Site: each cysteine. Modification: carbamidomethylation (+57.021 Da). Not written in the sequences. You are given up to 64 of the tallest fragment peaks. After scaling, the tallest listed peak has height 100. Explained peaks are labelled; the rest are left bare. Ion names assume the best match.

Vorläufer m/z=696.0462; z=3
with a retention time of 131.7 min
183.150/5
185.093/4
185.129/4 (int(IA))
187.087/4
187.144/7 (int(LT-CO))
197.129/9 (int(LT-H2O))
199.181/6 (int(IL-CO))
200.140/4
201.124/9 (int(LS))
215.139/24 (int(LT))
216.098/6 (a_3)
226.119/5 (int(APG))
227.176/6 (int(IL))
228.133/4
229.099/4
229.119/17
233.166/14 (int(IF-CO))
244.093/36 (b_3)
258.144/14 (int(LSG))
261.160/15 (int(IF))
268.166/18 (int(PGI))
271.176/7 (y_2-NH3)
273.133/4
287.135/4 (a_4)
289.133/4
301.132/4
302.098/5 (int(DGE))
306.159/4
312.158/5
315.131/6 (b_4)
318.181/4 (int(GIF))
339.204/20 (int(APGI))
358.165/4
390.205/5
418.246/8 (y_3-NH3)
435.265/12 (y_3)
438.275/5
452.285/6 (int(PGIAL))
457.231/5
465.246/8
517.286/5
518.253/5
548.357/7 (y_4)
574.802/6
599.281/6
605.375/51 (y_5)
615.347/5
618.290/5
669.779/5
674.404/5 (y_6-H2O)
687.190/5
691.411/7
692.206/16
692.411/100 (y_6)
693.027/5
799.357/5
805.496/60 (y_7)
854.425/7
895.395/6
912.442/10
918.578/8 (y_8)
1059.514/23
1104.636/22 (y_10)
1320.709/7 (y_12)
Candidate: GADAPGIALTDGEILSGIFLR (prob. 0.99)
Theoretical neutral mass: 2085.1106 Da
Error: +2.9 ppm
Intensity explained: 70%
Backbone bonds with an ion: 10 of 20
Measured neutral mass: 2085.117 Da

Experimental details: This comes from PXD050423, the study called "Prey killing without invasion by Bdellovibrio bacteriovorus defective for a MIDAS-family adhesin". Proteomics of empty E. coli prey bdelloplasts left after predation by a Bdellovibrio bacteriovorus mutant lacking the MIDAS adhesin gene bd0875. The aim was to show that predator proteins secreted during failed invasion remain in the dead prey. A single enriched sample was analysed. Sample details: organism: Escherichia coli prey with Bdellovibrio bacteriovorus predator; strain: B. bacteriovorus HD100 Δbd0875 on E. coli S17-1; material: empty bdelloplasts enriched by Percoll gradient; genotype: predator deletion of bd0875 (MIDAS adhesin). The proteins underwent trypsin digestion. Setup: Q Exactive, HCD.